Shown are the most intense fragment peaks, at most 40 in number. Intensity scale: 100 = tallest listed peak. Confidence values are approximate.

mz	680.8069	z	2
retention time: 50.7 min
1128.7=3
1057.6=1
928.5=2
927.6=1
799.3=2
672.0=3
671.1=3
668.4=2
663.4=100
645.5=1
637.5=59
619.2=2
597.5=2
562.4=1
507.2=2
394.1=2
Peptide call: MTAEEMASDELK(+6.02)
Confidence: very likely
Formula: C48[13C]6H91N13O23S2; Theoretical neutral mass: 1359.5993 Da; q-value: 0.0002; Protein: Transcription elongation factor A protein 1 (Tcea1, P10711); Location: 223-234; Species: Mus musculus; Measured neutral mass: 1359.599 Da
Fragment annotation: 668.4 -> y(6), 1128.7 -> y(10)

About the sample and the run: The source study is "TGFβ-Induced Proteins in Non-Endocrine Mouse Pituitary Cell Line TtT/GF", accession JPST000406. Sample from Mus musculus. enzyme=trypsin. Instrument used: LTQ Orbitrap. Fragment m/z values are accurate only to about 0.5.